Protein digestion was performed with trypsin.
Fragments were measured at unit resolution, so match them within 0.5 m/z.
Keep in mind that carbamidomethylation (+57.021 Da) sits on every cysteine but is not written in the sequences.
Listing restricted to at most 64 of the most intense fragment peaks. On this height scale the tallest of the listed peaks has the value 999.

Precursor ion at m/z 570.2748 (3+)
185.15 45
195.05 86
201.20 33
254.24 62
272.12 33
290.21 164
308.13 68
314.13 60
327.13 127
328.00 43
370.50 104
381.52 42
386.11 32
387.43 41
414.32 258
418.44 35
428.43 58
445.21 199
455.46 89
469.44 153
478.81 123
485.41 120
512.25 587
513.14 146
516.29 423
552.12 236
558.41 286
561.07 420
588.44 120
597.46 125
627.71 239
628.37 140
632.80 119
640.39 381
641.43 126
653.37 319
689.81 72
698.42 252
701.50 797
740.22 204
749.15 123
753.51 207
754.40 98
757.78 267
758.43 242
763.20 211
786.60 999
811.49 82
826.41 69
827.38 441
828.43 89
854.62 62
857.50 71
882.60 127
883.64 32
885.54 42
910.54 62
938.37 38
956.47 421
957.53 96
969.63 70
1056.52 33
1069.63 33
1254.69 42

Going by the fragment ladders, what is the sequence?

With a charge of 3+, the precursor at m/z 570.2748 amounts to 1707.803 Da as a neutral molecule.

y ions, from the C-terminus, starting at water plus a proton (19.018):
y ion 185.15: +166.13 = an unread stretch
y ion 314.13: +128.98 = E
y ion 445.21: +131.08 = M
y ion 516.29: +71.08 = A
y ion 653.37: +137.08 = H
y ion 827.38: +174.01 = perhaps S + S
y ion 956.47: +129.09 = E
y ion 1069.63: +113.16 = L/I
y ion 1254.69: +185.06 = a gap that may be A + N, or G + K/Q (this step gives no order)
Going from the last y ion to the whole peptide (MH+): 454.12 = an unread stretch

For the b series, read from the N-terminus and start from a proton (1.007):
b2 195.05: +194.04 = a gap that may be G + H, or P + P (this step gives no order)
b3 308.13: +113.08 = L/I
b5 512.25: +204.12 = a gap that may be F + G, or G + M(+15.99) (this step gives no order)
b ion 640.39: +128.14 = a gap that may be K/Q, or A + G (this step gives no order)
b ion 753.51: +113.12 = L/I
b ion 882.60: +129.09 = E
b ion 969.63: +87.03 = S
b ion 1056.52: +86.89 = S

Between the cleavages of b 308.13 and y 1254.69, by the precursor mass: 147.00 = F
Between the cleavages of b 512.25 and y 1254.69, by the precursor mass: 57.12 = G

Together the steps give [gap 194.04]LFG[gap 128.14]LESSHAME[gap 166.13], with each open stretch written as its mass. I and L are not distinguished.

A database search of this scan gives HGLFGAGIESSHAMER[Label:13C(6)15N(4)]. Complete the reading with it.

Gap 194.04 -> HG (194.080)
Gap 128.14 -> AG (128.059)
Gap 166.13 -> R[Label:13C(6)15N(4)] (166.109)
Whole peptide: calculated 1707.803 Da, measured 1707.803.

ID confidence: 99%
Ion assignments:
y1: 185.15
b2: 195.05
b3-H2O: 290.21
b3: 308.13
y2: 314.13
y5++: 327.13
y7++: 414.32
y3: 445.21
y8++: 478.81
b10++: 485.41
b5: 512.25
b5 isotope: 513.14
y4: 516.29
b12-H2O++: 588.44
b12++: 597.46
y12++: 627.71
b13++: 632.80
b7: 640.39
b7 isotope: 641.43
y5: 653.37
b14++: 698.42
y13++: 701.50
y14-H2O++: 749.15
b8: 753.51
b8 isotope: 754.40
y14++: 757.78
b15++: 763.20
y15++: 786.60
y7: 827.38
y7 isotope: 828.43
b9: 882.60
b9 isotope: 883.64
y8-H2O: 938.37
y8: 956.47
y8 isotope: 957.53
b10: 969.63
b11: 1056.52
y9: 1069.63
y12: 1254.69